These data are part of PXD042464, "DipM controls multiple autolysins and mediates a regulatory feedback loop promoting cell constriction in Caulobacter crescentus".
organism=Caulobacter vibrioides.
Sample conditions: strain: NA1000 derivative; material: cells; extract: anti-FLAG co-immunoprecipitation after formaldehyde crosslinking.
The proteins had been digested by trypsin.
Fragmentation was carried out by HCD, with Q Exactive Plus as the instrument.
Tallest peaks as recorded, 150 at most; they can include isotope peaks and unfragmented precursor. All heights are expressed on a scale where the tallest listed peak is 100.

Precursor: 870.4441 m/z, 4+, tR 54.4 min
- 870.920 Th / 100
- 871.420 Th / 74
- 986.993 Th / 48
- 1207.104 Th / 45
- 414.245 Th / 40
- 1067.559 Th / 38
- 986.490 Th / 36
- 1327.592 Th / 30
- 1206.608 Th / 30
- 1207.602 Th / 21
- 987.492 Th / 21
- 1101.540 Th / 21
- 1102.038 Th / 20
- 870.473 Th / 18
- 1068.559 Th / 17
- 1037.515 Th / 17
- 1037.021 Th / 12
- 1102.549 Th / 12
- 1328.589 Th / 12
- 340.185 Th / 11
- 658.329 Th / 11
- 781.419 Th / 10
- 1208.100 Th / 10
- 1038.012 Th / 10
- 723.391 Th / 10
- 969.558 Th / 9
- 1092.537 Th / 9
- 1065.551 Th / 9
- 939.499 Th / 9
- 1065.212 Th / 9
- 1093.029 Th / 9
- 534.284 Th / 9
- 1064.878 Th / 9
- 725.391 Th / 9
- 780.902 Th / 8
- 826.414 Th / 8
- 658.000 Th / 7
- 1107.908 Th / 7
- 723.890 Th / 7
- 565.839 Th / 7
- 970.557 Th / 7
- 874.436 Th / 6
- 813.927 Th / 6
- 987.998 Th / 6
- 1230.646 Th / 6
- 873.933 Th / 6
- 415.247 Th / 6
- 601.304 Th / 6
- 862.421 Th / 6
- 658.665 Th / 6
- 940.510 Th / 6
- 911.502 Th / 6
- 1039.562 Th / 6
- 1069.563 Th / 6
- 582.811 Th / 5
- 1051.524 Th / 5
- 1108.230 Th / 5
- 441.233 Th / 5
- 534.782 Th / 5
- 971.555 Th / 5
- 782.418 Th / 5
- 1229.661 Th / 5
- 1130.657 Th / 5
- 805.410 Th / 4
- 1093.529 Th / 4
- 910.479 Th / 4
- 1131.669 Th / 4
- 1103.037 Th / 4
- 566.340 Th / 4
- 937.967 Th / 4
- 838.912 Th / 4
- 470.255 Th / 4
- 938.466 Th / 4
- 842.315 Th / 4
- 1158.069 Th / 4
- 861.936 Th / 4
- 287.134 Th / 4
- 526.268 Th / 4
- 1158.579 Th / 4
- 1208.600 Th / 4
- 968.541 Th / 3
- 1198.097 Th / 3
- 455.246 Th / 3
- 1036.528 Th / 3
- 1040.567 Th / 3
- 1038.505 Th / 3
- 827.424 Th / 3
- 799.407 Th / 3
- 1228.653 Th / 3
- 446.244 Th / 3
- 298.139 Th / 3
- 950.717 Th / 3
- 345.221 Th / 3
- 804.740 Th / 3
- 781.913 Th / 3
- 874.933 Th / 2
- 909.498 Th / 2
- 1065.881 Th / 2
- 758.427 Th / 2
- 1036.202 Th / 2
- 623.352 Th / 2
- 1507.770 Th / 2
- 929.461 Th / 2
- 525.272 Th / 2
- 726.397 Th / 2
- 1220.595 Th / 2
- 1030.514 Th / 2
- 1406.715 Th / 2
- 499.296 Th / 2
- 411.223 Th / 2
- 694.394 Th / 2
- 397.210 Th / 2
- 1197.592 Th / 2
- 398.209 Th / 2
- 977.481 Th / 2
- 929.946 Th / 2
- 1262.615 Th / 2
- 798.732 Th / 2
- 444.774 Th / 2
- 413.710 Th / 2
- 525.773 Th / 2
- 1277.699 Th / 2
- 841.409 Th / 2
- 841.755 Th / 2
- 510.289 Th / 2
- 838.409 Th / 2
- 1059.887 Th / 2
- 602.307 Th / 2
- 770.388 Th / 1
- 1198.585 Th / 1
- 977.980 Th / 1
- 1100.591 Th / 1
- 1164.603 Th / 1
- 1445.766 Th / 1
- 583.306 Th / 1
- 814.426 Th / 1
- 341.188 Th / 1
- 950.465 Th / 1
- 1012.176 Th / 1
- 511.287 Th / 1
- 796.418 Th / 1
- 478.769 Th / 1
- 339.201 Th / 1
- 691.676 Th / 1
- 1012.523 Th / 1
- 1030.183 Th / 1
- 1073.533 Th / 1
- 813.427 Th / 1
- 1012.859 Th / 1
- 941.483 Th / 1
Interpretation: SAQSARPQLQPIETPQADDAEDLEIPSFLRR, probability 99%
Formula: C149H240N44O52
Explained intensity: 57%
Protein match: Cell division protein FtsZ (ftsZ, B8H080)
Position in protein: 475-505
Taxon: Caulobacter vibrioides
Precursor neutral mass: 3477.747 Da
Order taken from the database: S1-Q3, S4-A5, P7-Q8, A20-E21, L23-E24, I25-R31
What each peak is:
m/z 287.134: b3
m/z 339.201: internal-PQL
m/z 340.185: internal-PIE
m/z 341.188: internal-PIE 13C
m/z 413.710: b8++
m/z 441.233: internal-PIET
m/z 444.774: y7++
m/z 470.255: b9++
m/z 525.272: b10-H2O++
m/z 525.773: b10-H2O++ 13C
m/z 534.284: b10++
m/z 534.782: b10++ 13C
m/z 565.839: y9++
m/z 566.340: y9++ 13C
m/z 582.811: b11++
m/z 601.304: b6
m/z 602.307: b6 13C
m/z 623.352: y10++
m/z 658.000: y17+++
m/z 658.329: y17+++ 13C
m/z 658.665: y17+++ 13C2
m/z 691.676: y18+++
m/z 723.391: y12++
m/z 723.890: y12++ 13C
m/z 758.427: y6-NH3
m/z 780.902: y13++
m/z 804.740: y21+++
m/z 826.414: b8
m/z 827.424: b8 13C
m/z 838.409: y14++
m/z 873.933: y15++
m/z 874.436: y15++ 13C
m/z 874.933: y15++ 13C2
m/z 911.502: a9
m/z 929.461: y16-NH3++
m/z 937.967: y16++
m/z 938.466: y16++ 13C
m/z 939.499: b9
m/z 940.510: b9 13C
m/z 977.481: y17-H2O++
m/z 977.980: y17-H2O++ 13C
m/z 986.490: y17++
m/z 986.993: y17++ 13C
m/z 987.492: y17++ 13C2
m/z 987.998: y17++ 13C3
m/z 1012.176: y26+++
m/z 1037.021: y18++
m/z 1037.515: y18++ 13C
m/z 1038.012: y18++ 13C2
m/z 1038.505: y18++ 13C3
m/z 1039.562: a10
m/z 1040.567: a10 13C
m/z 1064.878: y28+++
m/z 1065.212: y28+++ 13C
m/z 1065.551: y28+++ 13C2
m/z 1065.881: y28+++ 13C3
m/z 1067.559: b10
m/z 1068.559: b10 13C
m/z 1069.563: b10 13C2
m/z 1092.537: y19-H2O++
m/z 1101.540: y19++
m/z 1102.038: y19++ 13C
m/z 1102.549: y19++ 13C2
m/z 1130.657: y9
m/z 1131.669: y9 13C
m/z 1158.069: y20++
m/z 1158.579: y20++ 13C
m/z 1164.603: b11
m/z 1197.592: y21-H2O++
m/z 1198.097: y21-NH3++
m/z 1206.608: y21++
m/z 1207.104: y21++ 13C
m/z 1207.602: y21++ 13C2
m/z 1208.100: y21++ 13C3
m/z 1228.653: y10-NH3
m/z 1229.661: y10-NH3 13C
m/z 1277.699: b12
m/z 1406.715: b13
m/z 1445.766: y12
m/z 1507.770: b14